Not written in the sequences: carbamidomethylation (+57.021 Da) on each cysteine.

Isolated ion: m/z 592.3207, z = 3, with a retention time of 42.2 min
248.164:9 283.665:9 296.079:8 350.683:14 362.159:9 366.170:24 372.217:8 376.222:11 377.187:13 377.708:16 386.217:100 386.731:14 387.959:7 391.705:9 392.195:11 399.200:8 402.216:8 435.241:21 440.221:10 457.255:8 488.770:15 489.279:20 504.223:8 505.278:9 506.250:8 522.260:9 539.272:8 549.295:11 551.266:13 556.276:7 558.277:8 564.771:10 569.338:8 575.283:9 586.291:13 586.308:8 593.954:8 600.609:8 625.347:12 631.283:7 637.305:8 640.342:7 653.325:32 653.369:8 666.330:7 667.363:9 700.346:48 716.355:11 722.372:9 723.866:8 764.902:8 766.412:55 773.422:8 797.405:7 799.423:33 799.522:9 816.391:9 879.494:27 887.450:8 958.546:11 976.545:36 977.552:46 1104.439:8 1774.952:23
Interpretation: RKWDNVPILNQYTK
How sure: 0.99
Not ruled out: -
PTMs: none
Elemental formula: C81H127N23O22
Monoisotopic mass: 1773.9526 Da
Share of listed intensity explained: 37%
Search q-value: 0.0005
Precursor neutral mass: 1773.940 Da
Residues whose order the peaks leave open: R1-D4, Q11-Y12, T13-K14
Peak annotations: 248.164 [y2], 539.272 [y4], 653.325 [y5], 766.412 [y6], 879.494 [y7], 976.545 [y8], 488.770 [y8^2], 586.308 [b4], 700.346 [b5], 350.683 [b5^2], 799.423 [b6], 505.278 [b8^2], 522.260 [y4-17], 958.546 [y8-18], 391.705 [b6-17^2], 440.221 [b7-17^2], 1774.952 [precursor]

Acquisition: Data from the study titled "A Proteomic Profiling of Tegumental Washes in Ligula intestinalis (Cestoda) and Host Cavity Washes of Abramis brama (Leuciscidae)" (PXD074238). Recorded for this sample: extract: PBS wash with protease inhibitors. Proteolysis was carried out with trypsin. For these measurements the instrument was timsTOF Pro.